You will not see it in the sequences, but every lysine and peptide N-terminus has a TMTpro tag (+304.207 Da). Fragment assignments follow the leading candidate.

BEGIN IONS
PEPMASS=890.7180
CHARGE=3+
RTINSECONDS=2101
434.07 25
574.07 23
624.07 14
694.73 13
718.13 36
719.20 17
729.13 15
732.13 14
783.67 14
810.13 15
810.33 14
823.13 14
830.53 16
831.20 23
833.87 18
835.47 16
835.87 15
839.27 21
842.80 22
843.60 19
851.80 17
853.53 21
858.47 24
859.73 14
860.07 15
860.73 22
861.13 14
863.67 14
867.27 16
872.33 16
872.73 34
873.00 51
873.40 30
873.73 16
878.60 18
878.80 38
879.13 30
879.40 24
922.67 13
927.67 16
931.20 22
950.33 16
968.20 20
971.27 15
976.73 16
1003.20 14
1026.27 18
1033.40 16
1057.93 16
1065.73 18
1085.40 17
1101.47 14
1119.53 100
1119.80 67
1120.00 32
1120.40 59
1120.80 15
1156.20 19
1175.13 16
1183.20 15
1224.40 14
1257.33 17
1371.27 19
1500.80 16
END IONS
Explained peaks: no ion series assigned
Top candidate: none found
Neutral mass: 2669.132 Da

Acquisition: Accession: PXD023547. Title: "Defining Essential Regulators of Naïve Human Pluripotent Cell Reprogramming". The sample comes from Homo sapiens. Experimental condition: material: pluripotent stem cell chromatin; extract: anti-PCGF3+5 chromatin immunoprecipitation (RIME). The protease here was trypsin. Note that the data were acquired on Orbitrap Fusion Lumos with CID fragmentation. Expect fragment mass errors of up to 0.5 m/z.